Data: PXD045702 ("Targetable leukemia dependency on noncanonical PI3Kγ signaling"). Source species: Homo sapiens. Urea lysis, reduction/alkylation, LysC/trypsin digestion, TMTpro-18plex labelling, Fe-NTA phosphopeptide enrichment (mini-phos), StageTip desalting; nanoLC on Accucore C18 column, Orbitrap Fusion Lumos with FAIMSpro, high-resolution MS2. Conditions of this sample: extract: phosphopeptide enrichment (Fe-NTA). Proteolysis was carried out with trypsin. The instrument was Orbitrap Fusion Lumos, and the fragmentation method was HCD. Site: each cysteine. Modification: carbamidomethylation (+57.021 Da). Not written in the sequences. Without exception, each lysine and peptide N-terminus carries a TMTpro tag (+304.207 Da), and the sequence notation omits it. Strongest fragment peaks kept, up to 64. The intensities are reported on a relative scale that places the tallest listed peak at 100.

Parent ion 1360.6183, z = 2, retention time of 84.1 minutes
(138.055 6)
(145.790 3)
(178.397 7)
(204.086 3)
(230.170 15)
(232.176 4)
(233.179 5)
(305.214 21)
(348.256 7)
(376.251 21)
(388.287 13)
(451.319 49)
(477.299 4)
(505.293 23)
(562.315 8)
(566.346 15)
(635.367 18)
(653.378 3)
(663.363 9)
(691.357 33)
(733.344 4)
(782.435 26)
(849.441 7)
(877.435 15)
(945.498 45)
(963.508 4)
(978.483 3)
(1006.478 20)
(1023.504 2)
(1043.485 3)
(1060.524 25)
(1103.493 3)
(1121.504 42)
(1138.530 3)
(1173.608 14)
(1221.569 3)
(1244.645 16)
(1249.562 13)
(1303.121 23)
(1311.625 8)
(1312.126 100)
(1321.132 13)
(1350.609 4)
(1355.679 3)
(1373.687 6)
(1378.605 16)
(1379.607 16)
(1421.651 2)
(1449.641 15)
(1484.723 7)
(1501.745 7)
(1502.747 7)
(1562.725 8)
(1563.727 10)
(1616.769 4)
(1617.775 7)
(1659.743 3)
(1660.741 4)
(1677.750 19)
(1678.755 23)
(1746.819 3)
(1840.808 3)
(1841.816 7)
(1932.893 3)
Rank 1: AEGEWEDQEALDYFS(ph)DK [very strong]
Mods: phosphorylation on S15 | Calculated monoisotopic mass: 2719.2188 Da | Intensity explained: 73% | Backbone bonds with an ion: 16 of 16 | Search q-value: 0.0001 | From protein: Bcl-2-associated transcription factor 1 (BCLAF1, Q9NYF8) | Location: 371-387 | Species: Homo sapiens | Observed mass: 2719.222 Da
Interpreted peaks:
451.319: y1
566.346: y2
733.344: y3
376.251: b1
505.293: b2
562.315: b3
691.357: b4
877.435: b5
1006.478: b6
1121.504: b7
1249.562: b8
1378.605: b9
1449.641: b10
1562.725: b11
1677.750: b12
1840.808: b13
635.367: y3-H3PO4
782.435: y4-H3PO4
945.498: y5-H3PO4
1060.524: y6-H3PO4
1173.608: y7-H3PO4
1244.645: y8-H3PO4
1373.687: y9-H3PO4
1501.745: y10-H3PO4
1616.769: y11-H3PO4
1103.493: b7-H2O
1659.743: b12-H2O
1660.741: b12-NH3
348.256: a1
477.299: a2
663.363: a4
849.441: a5
978.483: a6
1221.569: a8
1350.609: a9
1421.651: a10
1311.625: precursor-H3PO4++
305.214: intact tag
1379.607: b9 M+1
1502.747: y10-H3PO4 M+1
1563.727: b11 M+1
1617.775: y11-H3PO4 M+1
1678.755: b12 M+1
1841.816: b13 M+1